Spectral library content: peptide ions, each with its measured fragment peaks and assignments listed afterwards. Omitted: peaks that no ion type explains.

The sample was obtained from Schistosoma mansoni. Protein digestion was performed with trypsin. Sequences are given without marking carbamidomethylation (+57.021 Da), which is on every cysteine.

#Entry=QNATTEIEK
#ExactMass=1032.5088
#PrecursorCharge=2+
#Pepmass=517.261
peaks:
74.060;17.7 Imm-T
84.045;67.8 Imm-E-H2O
84.081;67.1 Imm-K-NH3
86.097;65.2 Imm-L/I
87.056;9.9 Imm-N
101.071;47.0 a1
102.055;37.2 Imm-E
129.102;82.3 y1-H2O
130.087;52.9 y1-NH3
147.113;54.7 y1
225.098;27.6 b2-H2O
226.082;52.2 b2-NH3
231.098;10.2 TE internal
258.145;53.8 y2-H2O
276.155;39.8 y2
297.120;11.8 b3-NH3
389.238;43.5 y3
403.184;10.2 ATTE internal
500.270;15.7 y4-H2O
619.329;75.3 y5
627.272;56.9 b6-H2O
720.378;55.2 y6
740.357;32.8 b7-H2O
791.415;100.0 y7
869.399;10.3 b8-H2O
Confidence: very strong, 99%

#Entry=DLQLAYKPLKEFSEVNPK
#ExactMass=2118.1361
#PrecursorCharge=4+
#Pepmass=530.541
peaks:
147.113;6.5 y1
201.123;100.0 a2
214.155;8.5 LQ-CO internal
226.155;7.8 y2-H2O
229.118;10.1 b2
242.150;6.9 LQ internal
244.165;35.0 y2
292.165;5.9 YK internal
339.239;11.5 KPL internal
341.181;6.5 y3-NH3
358.208;13.7 y3
457.278;10.4 y4
673.352;26.8 y6
820.420;22.4 y7
949.462;28.9 y8
1077.558;9.6 y9
1287.697;24.3 y11
Confidence: very strong, 99%

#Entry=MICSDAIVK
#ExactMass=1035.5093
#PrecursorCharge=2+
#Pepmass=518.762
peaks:
72.079;19.9 Imm-V
84.081;18.9 Imm-K-NH3
86.097;77.5 Imm-L/I
104.053;38.5 Imm-M
129.102;26.4 y1-H2O
130.086;16.1 y1-NH3
133.043;19.3 Imm-C(cam)
147.113;30.9 y1
217.137;100.0 a2
245.130;5.6 b2
246.181;15.9 y2
274.101;8.6 SDA internal
363.096;26.2 CSD internal
387.187;9.2 SDAI internal
430.301;8.3 y4
434.134;40.3 CSDA internal
632.363;9.7 y6
792.389;20.9 y7
Confidence: very strong, 99%

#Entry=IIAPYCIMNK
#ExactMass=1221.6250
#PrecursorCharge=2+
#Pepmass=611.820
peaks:
86.096;100.0 Imm-L/I
129.102;13.6 y1-H2O
130.087;2.5 y1-NH3
136.076;8.1 Imm-Y
147.113;6.1 y1
199.181;42.4 a2
227.176;24.6 b2
233.129;5.3 PY-CO internal
261.124;5.4 PY internal
261.157;2.4 y2
392.196;2.7 y3
421.154;13.0 PYC internal
492.193;2.1 APYC internal
505.281;2.3 y4
534.241;10.0 PYCI internal
665.314;10.7 y5
828.379;10.4 y6
925.431;22.3 y7
996.462;18.9 y8
Confidence: very strong, 99%